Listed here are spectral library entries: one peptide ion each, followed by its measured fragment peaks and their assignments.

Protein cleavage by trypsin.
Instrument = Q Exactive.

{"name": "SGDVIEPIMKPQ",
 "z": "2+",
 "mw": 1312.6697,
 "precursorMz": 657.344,
 "msms": [[120.081, 24], [129.102, 63], [136.076, 19], [141.102, 13], [145.061, 11, "b2"], [147.076, 10, "y1"], [155.081, 5], [157.133, 5], [169.097, 17], [173.092, 13], [175.119, 12], [183.149, 25], [185.165, 13], [186.124, 31], [187.108, 13], [188.102, 6], [199.180, 6], [201.123, 10], [211.144, 42], [213.087, 6], [213.160, 9], [214.119, 24], [215.140, 9], [226.119, 8, "y2-H2O"], [226.155, 5], [227.101, 7, "y2-NH3"], [229.116, 5], [230.077, 5], [230.113, 6], [240.134, 8], [242.150, 11], [243.134, 11], [244.129, 66, "y2"], [260.088, 100, "b3"], [260.141, 50], [294.181, 12], [322.177, 6, "internal IEP-H2O"], [327.203, 10], [328.149, 8], [331.161, 35, "a4"], [340.189, 7, "internal IEP"], [341.146, 5, "b4-H2O"], [342.184, 23, "internal PIM"], [359.156, 29, "b4"], [371.119, 8], [372.225, 16, "y3"], [377.218, 12], [427.221, 5], [444.247, 5], [470.280, 22, "internal PIMK"], [471.294, 5], [503.266, 11, "y4"], [532.291, 6], [661.326, 7], [713.402, 19, "y6"], [761.378, 5], [857.450, 11], [889.437, 21], [962.431, 6], [971.494, 12], [988.506, 17], [1042.566, 14], [1075.516, 7], [1101.592, 8]]}
Match confidence: 0.99

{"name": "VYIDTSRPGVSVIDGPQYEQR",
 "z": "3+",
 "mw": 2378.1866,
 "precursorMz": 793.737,
 "msms": [[120.081, 13], [127.039, 4], [127.087, 4, "internal PG-CO"], [129.102, 26], [130.050, 4], [136.076, 100, "imm Y"], [155.082, 9, "internal PG"], [159.092, 4], [175.119, 15, "y1"], [183.149, 5], [185.092, 4], [185.165, 4], [187.107, 5, "internal VS"], [197.128, 4], [201.123, 7, "internal ID-CO"], [205.070, 5], [213.087, 4], [215.139, 5], [216.512, 6], [217.081, 4, "internal DT"], [226.119, 9, "internal PQ"], [226.154, 4], [229.118, 7, "internal ID"], [235.144, 85, "a2"], [243.132, 4], [249.160, 9], [254.150, 9, "internal PGV"], [263.139, 45, "b2"], [286.148, 4, "y2-NH3"], [367.235, 4], [410.701, 6, "y6++"], [432.220, 7, "y3"], [573.302, 5], [595.283, 13, "y4"], [706.314, 4, "y5-NH3"], [723.343, 6, "y5"], [800.386, 5], [820.394, 16, "y6"], [835.434, 6, "b7"], [860.386, 5, "y7-NH3"], [877.417, 87, "y7"], [894.455, 4, "y16++"], [895.463, 6], [899.455, 4], [913.478, 5], [944.982, 16, "y17++"], [984.552, 4], [992.444, 27, "y8"], [993.980, 6, "y18-NH3++"], [994.483, 8, "y18-NH3++ isotope"], [1002.493, 17, "y18++"], [1012.544, 17], [1050.523, 4, "y19-NH3++"], [1059.034, 19, "y19++"], [1105.525, 10, "y9"], [1127.571, 12], [1140.563, 4, "y20++"], [1157.607, 4], [1175.610, 6, "b11"], [1240.654, 16], [1246.676, 8, "a12"], [1274.673, 4, "b12"], [1544.780, 4, "y14"], [1545.764, 3]]}
Match confidence: 0.99